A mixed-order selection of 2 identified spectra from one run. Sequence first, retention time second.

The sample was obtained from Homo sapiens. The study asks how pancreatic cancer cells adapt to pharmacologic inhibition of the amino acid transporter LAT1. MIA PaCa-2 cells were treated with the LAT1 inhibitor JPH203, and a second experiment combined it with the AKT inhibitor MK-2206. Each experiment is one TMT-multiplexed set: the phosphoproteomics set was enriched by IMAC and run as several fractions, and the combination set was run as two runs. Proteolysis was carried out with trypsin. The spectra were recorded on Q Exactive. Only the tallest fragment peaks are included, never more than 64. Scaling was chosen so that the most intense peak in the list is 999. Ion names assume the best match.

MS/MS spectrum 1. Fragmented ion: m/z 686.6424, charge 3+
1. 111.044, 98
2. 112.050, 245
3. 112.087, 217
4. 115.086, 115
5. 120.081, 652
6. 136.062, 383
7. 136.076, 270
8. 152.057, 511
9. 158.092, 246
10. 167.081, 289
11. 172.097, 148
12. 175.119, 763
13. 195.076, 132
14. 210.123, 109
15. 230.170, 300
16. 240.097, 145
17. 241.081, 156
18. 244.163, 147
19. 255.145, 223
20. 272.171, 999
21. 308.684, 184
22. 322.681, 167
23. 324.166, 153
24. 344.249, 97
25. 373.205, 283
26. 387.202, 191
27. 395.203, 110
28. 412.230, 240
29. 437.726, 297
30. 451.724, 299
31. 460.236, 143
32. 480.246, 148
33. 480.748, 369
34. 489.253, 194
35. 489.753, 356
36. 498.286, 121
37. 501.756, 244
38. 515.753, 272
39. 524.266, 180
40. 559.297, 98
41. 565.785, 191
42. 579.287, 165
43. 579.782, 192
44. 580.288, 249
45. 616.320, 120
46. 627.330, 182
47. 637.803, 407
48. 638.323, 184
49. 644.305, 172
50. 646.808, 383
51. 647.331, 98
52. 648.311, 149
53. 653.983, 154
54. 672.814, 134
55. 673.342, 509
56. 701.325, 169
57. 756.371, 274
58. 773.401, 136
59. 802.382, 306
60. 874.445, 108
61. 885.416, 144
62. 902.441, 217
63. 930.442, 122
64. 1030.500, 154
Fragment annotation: 272.171 y2, 175.119 y1, 120.081 immonium F, 673.342 y7-H3PO4, 802.382 y8-H3PO4, 230.170 intact tag, 451.724 b5++, 756.371 b4-NH3, 515.753 b6++, 580.288 b7++ 13C, 158.092 y1-NH3, 412.230 y4-H3PO4, 255.145 y2-NH3, 112.087 immonium R-NH3, 902.441 b5, 579.782 b7++, 387.202 b4++, 627.330 b3-NH3, 644.305 b8++, 701.325 b10++, 322.681 b3++, 653.983 parent-H3PO4+++, 1030.500 b6, 885.416 b5-NH3, 773.401 b4, 672.814 b9++, 930.442 y9-H3PO4, 498.286 b2-NH3, 616.320 y6-H3PO4, 874.445 a5, 559.297 y5-H3PO4
Possible identities:
#1 [TMT6plex]-REEEEQQEGGFAS[Phospho]PR (confidence 99%)
Elution time: 42.2 minutes

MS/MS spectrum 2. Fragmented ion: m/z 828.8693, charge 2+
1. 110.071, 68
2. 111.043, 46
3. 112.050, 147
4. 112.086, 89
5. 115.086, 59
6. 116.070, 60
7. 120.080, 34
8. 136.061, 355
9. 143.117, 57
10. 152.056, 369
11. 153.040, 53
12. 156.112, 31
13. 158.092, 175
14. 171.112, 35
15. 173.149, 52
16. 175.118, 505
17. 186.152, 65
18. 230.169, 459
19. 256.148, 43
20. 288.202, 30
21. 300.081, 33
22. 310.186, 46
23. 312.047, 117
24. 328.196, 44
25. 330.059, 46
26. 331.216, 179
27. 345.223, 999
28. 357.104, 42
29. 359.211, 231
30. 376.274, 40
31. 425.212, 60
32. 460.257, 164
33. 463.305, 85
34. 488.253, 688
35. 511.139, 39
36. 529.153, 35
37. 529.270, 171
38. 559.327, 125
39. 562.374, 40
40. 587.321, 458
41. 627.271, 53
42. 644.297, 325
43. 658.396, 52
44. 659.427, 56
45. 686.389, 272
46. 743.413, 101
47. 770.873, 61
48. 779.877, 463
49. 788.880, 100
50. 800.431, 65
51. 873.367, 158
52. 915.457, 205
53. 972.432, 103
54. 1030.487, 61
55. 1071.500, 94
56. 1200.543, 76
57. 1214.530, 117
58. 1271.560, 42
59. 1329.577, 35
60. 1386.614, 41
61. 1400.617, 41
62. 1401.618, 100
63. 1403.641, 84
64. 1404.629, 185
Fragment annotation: 345.223 y3, 488.253 b2, 175.118 y1, 779.877 parent-H3PO4++, 230.169 intact tag, 587.321 b3, 644.297 y6-H3PO4, 686.389 b4, 359.211 b1, 915.457 b7, 331.216 a1, 158.092 y1-NH3, 529.270 y5-H3PO4, 873.367 y9-H3PO4, 559.327 a3, 1214.530 b10-H3PO4, 972.432 y10-H3PO4, 743.413 b5, 1071.500 y11-H3PO4, 112.086 immonium R-NH3, 1200.543 y12-H3PO4, 800.431 b6, 1030.487 b8, 143.117 int. GL-CO, 658.396 a4, 328.196 y3-NH3, 1271.560 b11-H3PO4, 171.112 int. GL, 288.202 y2
Possible identities:
#1 [TMT6plex]-EEVVGGDDS[Phospho]DGLR (confidence 99%)
Elution time: 54.1 minutes